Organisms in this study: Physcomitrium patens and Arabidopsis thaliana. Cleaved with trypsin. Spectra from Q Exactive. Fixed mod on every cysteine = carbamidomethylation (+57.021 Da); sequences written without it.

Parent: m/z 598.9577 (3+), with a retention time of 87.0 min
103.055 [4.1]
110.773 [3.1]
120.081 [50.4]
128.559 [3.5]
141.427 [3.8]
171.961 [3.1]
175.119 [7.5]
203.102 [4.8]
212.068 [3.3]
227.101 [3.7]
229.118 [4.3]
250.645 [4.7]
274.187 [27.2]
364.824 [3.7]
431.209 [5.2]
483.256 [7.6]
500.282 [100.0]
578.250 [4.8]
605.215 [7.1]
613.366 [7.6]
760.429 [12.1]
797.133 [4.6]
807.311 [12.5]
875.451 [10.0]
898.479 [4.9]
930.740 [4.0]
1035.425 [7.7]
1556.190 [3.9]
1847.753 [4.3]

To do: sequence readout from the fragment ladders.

In neutral form, the 3+ precursor at m/z 598.9577 has a mass of 1793.851 Da.

Beginning at water plus a proton (19.018), read the y ions from the C-terminus:
y1 175.119: +156.101 = R
y2 274.187: +99.068 = V
y4 500.282: +226.095 = maybe E + P; order not shown
y5 613.366: +113.084 = L/I
y6 760.429: +147.063 = F
y7 875.451: +115.022 = D
Mass difference, last y ion to MH+: 919.41 = a gap that this step does not resolve

The b series goes from the N-terminus, and its starting value is a proton (1.007):
b2 203.102: +202.095 = maybe A + M, or T + T; order not shown
b4 431.209: +228.107 = maybe D + L/I, or E + V, or M + P; order not shown
b5 578.250: +147.041 = M(+15.99)
b7 807.311: +229.061 = maybe D + N; order not shown
b9 1035.425: +228.114 = maybe D + L/I, or E + V; order not shown

Between the cleavages of b 807.311 and y 875.451, by the precursor mass: 113.10 = L/I

These steps get as far as <202.095><228.107>M[Oxidation]<229.061>LDFL<226.095>VR, leaving the gaps open. Any L could be I.

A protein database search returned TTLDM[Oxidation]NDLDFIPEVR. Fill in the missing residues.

TT weighs 202.095, for the gap of 202.095.
LD weighs 228.111, for the gap of 228.107.
ND weighs 229.070, for the gap of 229.061.
PE weighs 226.095, for the gap of 226.095.
Calculated mass 1793.851 Da; observed 1793.851 Da.

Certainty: 0.99
Interpreted peaks: 175.12 [y1]; 274.19 [y2]; 500.28 [y4]; 250.65 [y4(2+)]; 613.37 [y5]; 760.43 [y6]; 875.45 [y7]; 203.10 [b2]; 431.21 [b4]; 578.25 [b5]; 807.31 [b7]; 1035.43 [b9]; 483.26 [y4-NH3]; 227.10 [int. PE]; 229.12 [int. LD]; 120.08 [immonium F]